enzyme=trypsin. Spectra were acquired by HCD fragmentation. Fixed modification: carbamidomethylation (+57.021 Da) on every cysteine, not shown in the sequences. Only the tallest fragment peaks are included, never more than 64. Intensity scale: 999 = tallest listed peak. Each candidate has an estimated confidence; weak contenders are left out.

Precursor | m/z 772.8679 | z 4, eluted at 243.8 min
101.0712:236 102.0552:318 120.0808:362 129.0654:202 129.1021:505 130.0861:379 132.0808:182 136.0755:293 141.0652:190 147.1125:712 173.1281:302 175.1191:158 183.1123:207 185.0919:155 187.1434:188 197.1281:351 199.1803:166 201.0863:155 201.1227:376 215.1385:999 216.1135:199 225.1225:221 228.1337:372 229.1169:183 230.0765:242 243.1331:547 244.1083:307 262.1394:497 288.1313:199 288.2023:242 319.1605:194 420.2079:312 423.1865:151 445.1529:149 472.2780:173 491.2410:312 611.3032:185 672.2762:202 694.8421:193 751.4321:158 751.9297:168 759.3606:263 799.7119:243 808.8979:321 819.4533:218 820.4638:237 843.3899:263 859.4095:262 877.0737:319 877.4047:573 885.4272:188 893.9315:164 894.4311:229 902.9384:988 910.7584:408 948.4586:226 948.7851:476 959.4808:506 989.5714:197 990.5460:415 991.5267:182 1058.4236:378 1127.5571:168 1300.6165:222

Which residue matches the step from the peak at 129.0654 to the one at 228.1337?
They sit 99.0683 apart, and that matches valine (V) (residue mass 99.0684).

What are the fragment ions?
- y1 +K, 147.1125
- y2 +D, 262.1394
- y3 +G, 319.1605
- y4 +T, 420.2079
- y5 +A, 491.2410
- y11, 1127.5571
- y13++ +FN, 694.8421
- y14++ +E, 759.3606
- y15++ +V, 808.8979
- y17++ +ST, 902.9384
- y18++ +I, 959.4808
- b2 +GA, 129.0654
- b3 +V, 228.1337
- b7, 672.2762
- b11, 1058.4236
- y1-H2O, 129.1021
- y1-NH3, 130.0861
- y17-H2O++, 893.9315
- y17-NH3++, 894.4311
- a2, 101.0712
- internal VDDD, 445.1529
- imm E, 102.0552
- imm F, 120.0808

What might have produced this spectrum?
GAVDDDVAEADIISTVEFNHSGELLATGDK
Match probability: 99%